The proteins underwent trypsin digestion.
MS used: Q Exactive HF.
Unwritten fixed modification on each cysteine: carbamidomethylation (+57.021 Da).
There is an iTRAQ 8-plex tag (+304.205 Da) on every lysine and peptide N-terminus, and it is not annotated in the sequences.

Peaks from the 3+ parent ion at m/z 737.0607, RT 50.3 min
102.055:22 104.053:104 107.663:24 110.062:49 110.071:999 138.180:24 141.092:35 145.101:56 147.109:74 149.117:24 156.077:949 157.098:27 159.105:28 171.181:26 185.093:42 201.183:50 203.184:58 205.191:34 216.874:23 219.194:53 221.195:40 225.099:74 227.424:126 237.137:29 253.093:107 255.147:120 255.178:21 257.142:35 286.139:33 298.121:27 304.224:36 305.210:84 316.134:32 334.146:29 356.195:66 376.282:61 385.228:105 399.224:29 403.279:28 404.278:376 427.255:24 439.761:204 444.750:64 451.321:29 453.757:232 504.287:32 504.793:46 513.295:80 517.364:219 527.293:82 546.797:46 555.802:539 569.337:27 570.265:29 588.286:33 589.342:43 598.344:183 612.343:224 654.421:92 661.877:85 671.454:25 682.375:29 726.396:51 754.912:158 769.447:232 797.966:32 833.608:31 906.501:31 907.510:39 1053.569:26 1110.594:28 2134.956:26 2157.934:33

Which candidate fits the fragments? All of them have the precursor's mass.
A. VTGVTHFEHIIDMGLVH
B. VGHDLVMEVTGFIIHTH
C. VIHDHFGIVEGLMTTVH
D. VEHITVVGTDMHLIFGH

Answer: C
Count the b and y ions that match: 3 for A, 2 for B, 19 for C and 2 for D.

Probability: 0.99
Fragment ions: 102.055 imm. E | 104.053 imm. M | 110.071 imm. H | 156.077 y1 | 225.099 HD-CO internal | 253.093 HD internal | 255.147 y2 | 286.139 VEG internal | 305.210 cleaved tag | 356.195 y3 | 376.282 a1 | 385.228 b4^2 | 399.224 GIVE internal | 404.278 b1 | 444.750 b5-H2O^2 | 453.757 b5^2 | 517.364 b2 | 527.293 b6^2 | 546.797 b7-H2O^2 | 555.802 b7^2 | 570.265 y5-H2O | 588.286 y5 | 612.343 b8^2 | 654.421 b3 | 661.877 b9^2 | 726.396 b10^2 | 754.912 b11^2 | 769.447 b4 | 906.501 b5 | 1053.569 b6 | 1110.594 b7